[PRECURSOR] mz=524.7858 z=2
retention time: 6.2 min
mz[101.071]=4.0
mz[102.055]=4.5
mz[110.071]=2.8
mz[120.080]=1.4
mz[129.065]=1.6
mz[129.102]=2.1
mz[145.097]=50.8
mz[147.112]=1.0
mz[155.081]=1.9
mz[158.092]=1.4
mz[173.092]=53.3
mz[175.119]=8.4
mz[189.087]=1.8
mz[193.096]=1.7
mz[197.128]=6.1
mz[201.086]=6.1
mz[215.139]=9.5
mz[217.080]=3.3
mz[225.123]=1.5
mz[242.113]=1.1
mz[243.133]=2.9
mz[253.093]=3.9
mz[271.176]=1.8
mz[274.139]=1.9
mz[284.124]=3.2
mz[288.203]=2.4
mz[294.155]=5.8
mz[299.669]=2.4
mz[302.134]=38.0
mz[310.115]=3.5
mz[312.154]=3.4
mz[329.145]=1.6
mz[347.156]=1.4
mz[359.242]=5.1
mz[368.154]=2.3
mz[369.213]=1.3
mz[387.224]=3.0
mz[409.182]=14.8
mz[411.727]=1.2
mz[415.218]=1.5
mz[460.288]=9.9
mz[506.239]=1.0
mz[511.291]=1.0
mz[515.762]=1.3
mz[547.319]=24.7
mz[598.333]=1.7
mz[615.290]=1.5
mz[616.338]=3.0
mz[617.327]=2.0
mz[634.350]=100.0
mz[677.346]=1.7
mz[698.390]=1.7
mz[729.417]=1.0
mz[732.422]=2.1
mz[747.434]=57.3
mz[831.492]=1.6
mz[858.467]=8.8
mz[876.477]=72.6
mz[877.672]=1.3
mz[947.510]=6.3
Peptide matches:
  TAEISSTALR | confident
Molecular formula: C43H77N13O17
Mass error: +1.0 ppm
Intensity explained: 86%
Backbone bonds with an ion: 9 of 9
Precursor neutral mass: 1047.557 Da
Fragment matches: 102.055 -> imm(E); 145.097 -> a2; 155.081 -> b2-H2O; 158.092 -> y1-NH3; 173.092 -> b2; 175.119 -> y1; 189.087 -> int. ST; 201.086 -> int. AE; 215.139 -> int. EI-CO; 225.123 -> int. EI-H2O; 243.133 -> int. EI; 271.176 -> y2-NH3; 274.139 -> a3; 284.124 -> b3-H2O; 288.203 -> y2; 302.134 -> b3; 347.156 -> int. SSTA; 359.242 -> y3; 387.224 -> a4; 415.218 -> b4; 460.288 -> y4; 547.319 -> y5; 616.338 -> y6-H2O; 617.327 -> y6-NH3; 634.350 -> y6; 729.417 -> y7-H2O; 747.434 -> y7; 858.467 -> y8-H2O; 876.477 -> y8; 947.510 -> y9

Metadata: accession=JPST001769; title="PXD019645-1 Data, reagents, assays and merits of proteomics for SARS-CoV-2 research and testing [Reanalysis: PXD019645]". For digestion, trypsin was used. Spectra were acquired on Orbitrap Fusion Lumos.